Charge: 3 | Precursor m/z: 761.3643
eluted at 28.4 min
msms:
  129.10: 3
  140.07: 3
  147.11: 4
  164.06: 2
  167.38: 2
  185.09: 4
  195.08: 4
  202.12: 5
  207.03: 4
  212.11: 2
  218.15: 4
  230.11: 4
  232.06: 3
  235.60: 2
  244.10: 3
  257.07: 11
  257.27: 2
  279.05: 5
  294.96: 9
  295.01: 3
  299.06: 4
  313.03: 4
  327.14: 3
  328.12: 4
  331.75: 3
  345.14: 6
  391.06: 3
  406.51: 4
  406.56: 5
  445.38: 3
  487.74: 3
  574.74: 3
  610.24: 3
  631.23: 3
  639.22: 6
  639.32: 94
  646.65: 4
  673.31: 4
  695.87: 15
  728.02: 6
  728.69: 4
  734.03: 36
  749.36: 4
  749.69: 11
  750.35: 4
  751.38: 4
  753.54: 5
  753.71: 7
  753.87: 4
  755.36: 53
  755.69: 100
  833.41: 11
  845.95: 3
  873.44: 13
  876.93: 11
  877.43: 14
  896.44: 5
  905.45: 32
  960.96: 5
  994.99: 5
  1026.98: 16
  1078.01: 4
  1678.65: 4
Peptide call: QTDQGSM[Oxidation]QIPSRDDSTSLTAK
Confidence: almost certain, 99%
Chemical formula: C90H152N28O39S; Calculated monoisotopic mass: 2281.0492 Da; Precursor mass error: +9.6 ppm; Share of listed intensity explained: 69%; Backbone bonds with an ion: 10 of 20; Protein: Myomegalin (PDE4DIP, Q5VU43); Location: 712-732
Peak identities:
129.10	y1-H2O
147.11	y1
185.09	int(PS)
202.12	a2
212.11	b2-H2O
218.15	y2
230.11	b2
244.10	int(DQ)
327.14	b3-H2O
328.12	b3-NH3
345.14	b3
639.32	y12++
646.65	y18+++
673.31	b12++
695.87	y13++
751.38	y14-NH3++
755.36	precursor-H2O+++
755.69	precursor-NH3+++
833.41	y15++
873.44	y17-CH4SO++
876.93	y16++
877.43	y16++ 13C
896.44	y17-H2O++
905.45	y17++
960.96	y18-NH3++
1026.98	y19++

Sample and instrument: The sample analysed here came from Homo sapiens. Proteolytic enzyme: trypsin. MS/MS fragmentation: HCD.